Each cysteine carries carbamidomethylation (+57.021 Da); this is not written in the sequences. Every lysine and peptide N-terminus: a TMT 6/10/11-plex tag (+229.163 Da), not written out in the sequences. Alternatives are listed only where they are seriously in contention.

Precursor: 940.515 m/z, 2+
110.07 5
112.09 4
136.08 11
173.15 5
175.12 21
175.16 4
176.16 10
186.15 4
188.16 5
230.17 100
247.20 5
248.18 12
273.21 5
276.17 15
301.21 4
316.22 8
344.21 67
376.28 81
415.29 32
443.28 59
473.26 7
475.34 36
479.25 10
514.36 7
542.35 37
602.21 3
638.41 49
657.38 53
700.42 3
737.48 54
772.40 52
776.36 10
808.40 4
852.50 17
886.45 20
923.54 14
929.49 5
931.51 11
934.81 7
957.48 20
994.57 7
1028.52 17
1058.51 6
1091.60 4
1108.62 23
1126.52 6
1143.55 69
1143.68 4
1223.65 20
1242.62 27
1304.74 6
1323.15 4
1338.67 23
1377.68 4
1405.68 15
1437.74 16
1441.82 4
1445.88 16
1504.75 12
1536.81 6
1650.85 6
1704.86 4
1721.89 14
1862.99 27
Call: NVVDDNAADVYVK, 0.99
Molecular formula: C77[13C]8H136N18[15N]2O27 | Intensity explained: 81% | Cleavages seen: 12 of 12 | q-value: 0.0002 | Neutral mass: 1879.015 Da
Fragment assignments:
ion	m/z
immonium Y	136.08
whole tag	230.17
a1	316.22
b1	344.21
y1	376.28
a2	415.29
b2	443.28
y2	475.34
a3	514.36
b3	542.35
y3	638.41
b4	657.38
y4	737.48
b5	772.40
y5	852.50
b6	886.45
y6	923.54
a7	929.49
precursor-H2O 2+	931.51
b7	957.48
y7	994.57
b8	1028.52
y8-NH3	1091.60
y8	1108.62
b9-NH3	1126.52
b9	1143.55
y9	1223.65
b10	1242.62
y10	1338.67
a11	1377.68
b11	1405.68
y11	1437.74
b12	1504.75
y12	1536.81

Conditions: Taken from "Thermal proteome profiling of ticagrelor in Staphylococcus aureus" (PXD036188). The sample was taken from Staphylococcus aureus. Recorded for this sample: tmt mix: ticagrelor doses and temperatures (2D thermal proteome profiling). Digestion enzyme: trypsin. Measured on Q Exactive.